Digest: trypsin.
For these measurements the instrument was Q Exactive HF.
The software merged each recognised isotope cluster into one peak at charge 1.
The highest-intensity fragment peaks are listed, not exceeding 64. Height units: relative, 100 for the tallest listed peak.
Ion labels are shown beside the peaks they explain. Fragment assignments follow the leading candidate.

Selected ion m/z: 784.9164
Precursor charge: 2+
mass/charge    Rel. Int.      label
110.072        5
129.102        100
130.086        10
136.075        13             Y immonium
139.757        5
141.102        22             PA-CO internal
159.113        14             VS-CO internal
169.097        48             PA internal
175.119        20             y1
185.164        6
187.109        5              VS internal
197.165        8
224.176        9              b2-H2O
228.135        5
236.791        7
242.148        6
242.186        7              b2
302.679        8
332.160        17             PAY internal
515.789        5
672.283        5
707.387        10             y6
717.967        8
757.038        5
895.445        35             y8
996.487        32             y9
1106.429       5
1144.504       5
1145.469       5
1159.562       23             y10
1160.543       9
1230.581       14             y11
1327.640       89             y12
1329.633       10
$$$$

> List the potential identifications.
1. KLPAYTGMAQFVSR - very high

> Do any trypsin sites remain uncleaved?
1, located after K1.

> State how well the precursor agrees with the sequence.
Calc. m/z 784.9163, error +0.1 ppm.

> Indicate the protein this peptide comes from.
RRM domain-containing protein (LOC100822879, I1I596), residues 66 to 79; number of other genes with the same peptide: 1.

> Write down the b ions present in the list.
b2.